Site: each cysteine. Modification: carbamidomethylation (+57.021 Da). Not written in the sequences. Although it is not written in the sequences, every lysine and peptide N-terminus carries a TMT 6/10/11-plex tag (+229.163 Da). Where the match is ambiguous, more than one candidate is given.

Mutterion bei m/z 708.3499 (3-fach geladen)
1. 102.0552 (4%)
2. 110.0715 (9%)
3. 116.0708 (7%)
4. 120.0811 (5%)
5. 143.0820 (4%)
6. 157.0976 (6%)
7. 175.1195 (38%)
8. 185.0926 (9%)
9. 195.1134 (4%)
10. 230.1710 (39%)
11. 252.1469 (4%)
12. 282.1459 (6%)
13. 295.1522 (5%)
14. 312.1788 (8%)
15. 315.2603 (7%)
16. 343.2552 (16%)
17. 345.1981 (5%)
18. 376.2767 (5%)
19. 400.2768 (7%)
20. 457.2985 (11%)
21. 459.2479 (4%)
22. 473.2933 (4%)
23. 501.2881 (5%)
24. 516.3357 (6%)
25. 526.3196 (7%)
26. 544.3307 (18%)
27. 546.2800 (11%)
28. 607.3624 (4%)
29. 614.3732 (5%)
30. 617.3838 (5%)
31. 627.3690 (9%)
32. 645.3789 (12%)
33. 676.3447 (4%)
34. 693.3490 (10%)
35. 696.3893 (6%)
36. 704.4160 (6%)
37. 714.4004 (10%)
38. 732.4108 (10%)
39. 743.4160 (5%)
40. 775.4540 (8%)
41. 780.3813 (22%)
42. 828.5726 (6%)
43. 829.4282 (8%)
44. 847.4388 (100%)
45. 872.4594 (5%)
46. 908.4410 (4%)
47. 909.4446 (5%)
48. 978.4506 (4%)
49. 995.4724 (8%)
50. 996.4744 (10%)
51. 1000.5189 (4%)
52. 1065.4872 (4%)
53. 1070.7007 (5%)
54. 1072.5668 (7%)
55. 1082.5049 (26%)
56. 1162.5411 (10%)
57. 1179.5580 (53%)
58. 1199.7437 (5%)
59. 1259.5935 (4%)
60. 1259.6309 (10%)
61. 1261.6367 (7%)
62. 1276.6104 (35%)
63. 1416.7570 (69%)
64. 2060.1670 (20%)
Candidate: LGGSTSDPPSSQSFSFHR
Confidence in the match: secure, 99%
Mass error: -0.2 ppm
Bonds covered: 17 of 17
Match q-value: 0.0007
Protein: Beta-1-syntrophin (SNTB1, Q13884)
Protein's organism: Homo sapiens
Residues whose order the peaks leave open: none
Interpreted peaks:
* 110.0715 = imm. H
* 120.0811 = imm. F
* 157.0976 = internal PS-28
* 175.1195 = y1
* 185.0926 = internal PS
* 195.1134 = internal PP
* 230.1710 = intact tag
* 282.1459 = internal PPS
* 295.1522 = y2-17
* 312.1788 = y2
* 315.2603 = a1
* 343.2552 = b1
* 400.2768 = b2
* 457.2985 = b3
* 459.2479 = y3
* 516.3357 = a4
* 526.3196 = b4-18
* 544.3307 = b4
* 546.2800 = y4
* 617.3838 = a5
* 627.3690 = b5-18
* 645.3789 = b5
* 693.3490 = y5
* 704.4160 = a6
* 714.4004 = b6-18
* 732.4108 = b6
* 780.3813 = y6
* 829.4282 = b7-18
* 847.4388 = b7
* 908.4410 = y7
* 978.4506 = y8-17
* 995.4724 = y8
* 1065.4872 = y9-17
* 1082.5049 = y9
* 1162.5411 = y10-17
* 1179.5580 = y10
* 1259.5935 = y11-17
* 1276.6104 = y11

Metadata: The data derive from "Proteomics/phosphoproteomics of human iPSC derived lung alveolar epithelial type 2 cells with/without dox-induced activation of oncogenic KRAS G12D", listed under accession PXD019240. The sample was taken from Homo sapiens. Experimental condition: strain: iPSC line with NKX2-1 GFP and SFTPC tdTomato reporters; material: iPSC-derived alveolar epithelial type 2 cells; genotype: doxycycline-inducible KRAS G12D in AAVS1; extract: whole proteome; tmt mix: doxycycline vs vehicle. The enzyme used for digestion was trypsin. The data come from Q Exactive HF-X. Fragments with a clear isotope pattern were recalculated as singly charged ions.